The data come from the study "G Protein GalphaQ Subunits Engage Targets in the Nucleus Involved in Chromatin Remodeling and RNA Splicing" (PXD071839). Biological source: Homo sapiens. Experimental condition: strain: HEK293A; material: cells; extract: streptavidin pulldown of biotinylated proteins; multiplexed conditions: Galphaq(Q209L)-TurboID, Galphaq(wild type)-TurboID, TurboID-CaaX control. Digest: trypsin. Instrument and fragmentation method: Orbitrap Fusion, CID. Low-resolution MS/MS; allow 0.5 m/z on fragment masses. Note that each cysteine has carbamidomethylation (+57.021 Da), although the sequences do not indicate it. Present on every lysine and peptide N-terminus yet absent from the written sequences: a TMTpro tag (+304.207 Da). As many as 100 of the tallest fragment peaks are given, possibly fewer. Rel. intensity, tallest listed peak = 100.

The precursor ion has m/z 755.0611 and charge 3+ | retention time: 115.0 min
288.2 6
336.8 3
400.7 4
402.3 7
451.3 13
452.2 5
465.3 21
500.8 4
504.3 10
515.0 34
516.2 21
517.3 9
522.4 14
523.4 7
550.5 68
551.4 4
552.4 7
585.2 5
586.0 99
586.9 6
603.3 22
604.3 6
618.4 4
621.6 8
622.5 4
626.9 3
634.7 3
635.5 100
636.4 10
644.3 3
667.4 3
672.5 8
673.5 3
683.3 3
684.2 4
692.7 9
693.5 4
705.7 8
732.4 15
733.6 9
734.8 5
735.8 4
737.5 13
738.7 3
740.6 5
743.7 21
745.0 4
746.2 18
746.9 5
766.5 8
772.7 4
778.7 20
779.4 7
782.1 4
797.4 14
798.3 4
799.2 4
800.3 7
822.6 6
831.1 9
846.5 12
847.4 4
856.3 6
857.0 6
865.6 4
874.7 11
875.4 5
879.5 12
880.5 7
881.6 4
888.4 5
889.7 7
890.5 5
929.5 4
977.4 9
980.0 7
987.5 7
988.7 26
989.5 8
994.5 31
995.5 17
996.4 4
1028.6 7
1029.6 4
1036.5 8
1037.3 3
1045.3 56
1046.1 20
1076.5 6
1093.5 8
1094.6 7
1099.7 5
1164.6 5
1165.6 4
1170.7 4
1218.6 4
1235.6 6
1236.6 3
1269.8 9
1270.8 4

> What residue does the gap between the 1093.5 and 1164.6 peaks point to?
The two peaks differ by 71.1; this matches alanine (A), residue mass 71.0.

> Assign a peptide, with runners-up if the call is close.
AQPAQEVAAVDFESNNIR
Posterior probability: 0.99

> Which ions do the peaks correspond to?
288.2: y2
402.3: y3
603.3: y5
732.4: y6
879.5: y7
994.5: y8
1093.5: y9
1164.6: y10
1235.6: y11
618.4: y11++
504.3: b2
672.5: b4
929.5: b6
465.3: b6++
1028.6: b7
515.0: b7++
1099.7: b8
550.5: b8++
1170.7: b9
586.0: b9++
1269.8: b10
635.5: b10++
692.7: b11++
766.5: b12++
831.1: b13++
874.7: b14++
988.7: b16++
1045.3: b17++
977.4: y8-NH3
604.3: y5 isotope
673.5: b4 isotope
733.6: y6 isotope
995.5: y8 isotope
1029.6: b7 isotope
1165.6: y10 isotope
1236.6: y11 isotope
1270.8: b10 isotope